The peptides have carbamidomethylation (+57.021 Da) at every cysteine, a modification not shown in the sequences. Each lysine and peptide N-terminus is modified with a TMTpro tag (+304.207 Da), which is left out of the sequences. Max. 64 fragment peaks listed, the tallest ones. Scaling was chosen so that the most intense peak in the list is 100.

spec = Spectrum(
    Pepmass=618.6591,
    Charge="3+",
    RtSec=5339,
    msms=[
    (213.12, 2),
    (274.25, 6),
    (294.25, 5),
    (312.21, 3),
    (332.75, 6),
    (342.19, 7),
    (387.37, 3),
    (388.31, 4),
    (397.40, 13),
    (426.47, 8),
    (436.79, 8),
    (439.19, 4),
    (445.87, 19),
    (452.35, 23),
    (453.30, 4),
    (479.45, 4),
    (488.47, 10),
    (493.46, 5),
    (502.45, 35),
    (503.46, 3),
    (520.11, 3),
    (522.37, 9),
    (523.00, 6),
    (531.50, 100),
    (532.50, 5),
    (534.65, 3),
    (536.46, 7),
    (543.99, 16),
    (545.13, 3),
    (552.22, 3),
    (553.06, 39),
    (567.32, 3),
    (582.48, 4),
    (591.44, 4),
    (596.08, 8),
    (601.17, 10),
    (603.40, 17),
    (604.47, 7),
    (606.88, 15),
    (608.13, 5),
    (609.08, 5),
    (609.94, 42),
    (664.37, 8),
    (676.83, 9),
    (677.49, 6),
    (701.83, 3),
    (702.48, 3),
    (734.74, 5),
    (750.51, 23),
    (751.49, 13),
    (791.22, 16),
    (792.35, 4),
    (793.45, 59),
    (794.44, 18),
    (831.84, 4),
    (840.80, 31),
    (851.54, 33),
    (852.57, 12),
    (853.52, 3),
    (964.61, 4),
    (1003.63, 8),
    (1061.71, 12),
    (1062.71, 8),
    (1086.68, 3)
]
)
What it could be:
#1 M[Oxidation]PDEPITFTDLVR (0.99)
Formula: C76[13C]7H133N17[15N]2O26S; Calculated mass: 1852.9565 Da; Precursor mass error: -0.6 ppm; Explained intensity: 73%; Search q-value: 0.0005; Precursor neutral mass: 1852.955 Da; Stretches of unproven order: P2-D3
Explained peaks:
y9++	531.50
b4	793.45
b7++	553.06
y4 or b6++	502.45
y7	851.54
b12++	840.80
y6	750.51
b1	452.35
b5++	445.87
b4 M+1	794.44
y5	603.40
b7-H2O++	543.99
b11++	791.22
b4++	397.40
y6 M+1	751.49
y7 M+1	852.57
y9	1061.71
y9-H2O++	522.37
b9++	676.83
y7++	426.47
y9 M+1	1062.71
b3	664.37
b6	1003.63
y10++	596.08
y5 M+1	604.47
y2	274.25
b1 M+1	453.30
y8	964.61
y3	387.37

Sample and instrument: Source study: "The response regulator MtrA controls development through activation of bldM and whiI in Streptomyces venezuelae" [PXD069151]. Organism(s): Streptomyces venezuelae. Sample details: strain: NRRL B-65442; material: mycelium from agar colonies; time: 5 days; mixed channels: wild type and mtrA deletion, each on MYM agar and R2YE agar; genome: NZ_CP018074.1. The protease here was trypsin. MS/MS on Orbitrap Eclipse, fragmentation by CID. Low-resolution MS/MS; allow 0.5 m/z on fragment masses.